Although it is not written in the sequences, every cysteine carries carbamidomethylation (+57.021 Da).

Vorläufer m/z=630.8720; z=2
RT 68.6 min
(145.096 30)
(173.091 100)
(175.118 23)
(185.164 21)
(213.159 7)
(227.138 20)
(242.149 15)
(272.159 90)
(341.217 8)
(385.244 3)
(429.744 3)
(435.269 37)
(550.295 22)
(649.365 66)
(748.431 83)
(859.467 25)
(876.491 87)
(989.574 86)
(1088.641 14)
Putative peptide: TAVLQVVDLFR, 0.99
Elemental formula: C58H97N15O16
Theoretical neutral mass: 1259.7238 Da
Mass error: +4.5 ppm
Stretches of unproven order: T1-A2, L9-F10
Explained peaks:
175.118 → y1 +R
435.269 → y3 +LF
550.295 → y4 +D
649.365 → y5 +V
748.431 → y6 +V
876.491 → y7 +Q
989.574 → y8 +L
1088.641 → y9 +V
173.091 → b2 +TA
272.159 → b3 +V
385.244 → b4 +L
859.467 → y7-NH3
429.744 → y7-H2O++
145.096 → a2
185.164 → internal-VL-CO
213.159 → internal-VL
242.149 → internal-LQ
341.217 → internal-VLQ

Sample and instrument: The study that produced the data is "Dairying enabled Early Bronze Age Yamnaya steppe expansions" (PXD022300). Sample conditions: organism: Homo sapiens; material: dental calculus (ancient). Cleavage enzyme: trypsin. Note that the instrument was Q Exactive HF.